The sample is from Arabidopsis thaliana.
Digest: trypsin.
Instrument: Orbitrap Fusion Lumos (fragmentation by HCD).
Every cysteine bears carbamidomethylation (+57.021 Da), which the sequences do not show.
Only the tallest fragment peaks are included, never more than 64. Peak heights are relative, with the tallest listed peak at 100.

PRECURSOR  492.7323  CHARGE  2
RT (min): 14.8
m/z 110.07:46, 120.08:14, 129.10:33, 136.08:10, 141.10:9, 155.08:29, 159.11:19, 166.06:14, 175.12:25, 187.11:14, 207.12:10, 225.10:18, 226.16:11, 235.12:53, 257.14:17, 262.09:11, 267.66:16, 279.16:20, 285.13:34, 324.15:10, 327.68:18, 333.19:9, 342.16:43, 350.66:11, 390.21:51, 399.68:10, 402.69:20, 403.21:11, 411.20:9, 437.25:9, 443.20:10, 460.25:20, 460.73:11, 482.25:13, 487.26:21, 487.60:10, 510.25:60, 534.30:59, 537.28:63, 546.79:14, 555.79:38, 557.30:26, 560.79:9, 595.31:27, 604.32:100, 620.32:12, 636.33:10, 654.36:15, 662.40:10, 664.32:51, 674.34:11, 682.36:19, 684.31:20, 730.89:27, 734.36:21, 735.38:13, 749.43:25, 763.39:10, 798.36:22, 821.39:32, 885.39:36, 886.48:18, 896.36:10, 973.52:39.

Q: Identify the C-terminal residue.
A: Arginine [R].

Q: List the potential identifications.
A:
#1 VSNM(ox)FGGTR	0.99

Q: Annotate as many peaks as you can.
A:
175.12	y1 +R
333.19	y3 +GT
390.21	y4 +G
537.28	y5 +F
684.31	y6 +M(ox)
798.36	y7 +N
399.68	y7++
885.39	y8 +S
187.11	b2 +VS
620.32	y6-CH4SO
734.36	y7-CH4SO
821.39	y8-CH4SO
159.11	a2
460.73	p-CH4SO++
120.08	imm(F)
Apparently also in the isolation window: HFGPAPGVPHSHSKPYVR, charge 4, m/z 493.26; its peaks: b2 285.13, b3 342.16, y3 437.25, b5 510.25, y4 534.30, y5 662.40, b7 664.32, y6 749.43, b8 763.39, y7 886.48, y8 973.52